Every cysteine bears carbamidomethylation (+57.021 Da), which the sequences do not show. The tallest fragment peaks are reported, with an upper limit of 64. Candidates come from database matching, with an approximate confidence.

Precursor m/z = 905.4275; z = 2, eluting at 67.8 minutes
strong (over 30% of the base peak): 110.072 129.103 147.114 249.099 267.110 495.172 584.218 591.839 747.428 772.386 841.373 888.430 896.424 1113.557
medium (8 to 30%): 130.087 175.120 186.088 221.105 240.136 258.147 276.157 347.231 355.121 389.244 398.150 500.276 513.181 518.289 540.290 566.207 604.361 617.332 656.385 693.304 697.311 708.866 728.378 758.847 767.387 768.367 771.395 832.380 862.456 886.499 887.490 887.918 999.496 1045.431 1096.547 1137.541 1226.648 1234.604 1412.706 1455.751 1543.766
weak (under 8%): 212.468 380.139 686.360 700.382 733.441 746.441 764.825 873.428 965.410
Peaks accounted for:
y1 +K 147.11
y2 +E 276.16
y3 +L 389.24
y4 +E 518.29
y6 +TK 747.43
y7 +D 862.46
y8 +H 999.50
y9 +N 1113.56
y10 +I 1226.65
y12 +DA 1412.71
y13 +M 1543.77
y13^2 772.39
b2 +EH 267.11
b3 +M 398.15
b4 +D 513.18
b5 +A 584.22
b6 +I 697.31
b14^2 832.38
y1-18 129.10
y1-17 130.09
y2-18 258.15
y4-18 500.28
y9-17 1096.55
b2-18 249.10
b3-18 380.14
b4-18 495.17
b5-18 566.21
b9-18 1045.43
b13-18^2 758.85
precursor-18^2 896.42
imm(H) 110.07
Candidates:
  EHMDAINHDTKELEK: almost certain
Formula: C75H120N22O28S | Theoretical neutral mass: 1808.8363 Da | Matched intensity: 64% | Cleavages seen: 12 of 14 | Neutral mass: 1808.840 Da | Residues whose order the peaks leave open: E1-H2, T10-K11

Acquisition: The sample is from Homo sapiens. Experimental condition: material: cell line; strain: PEO1. For digestion, trypsin was used. Fragmentation mode: HCD.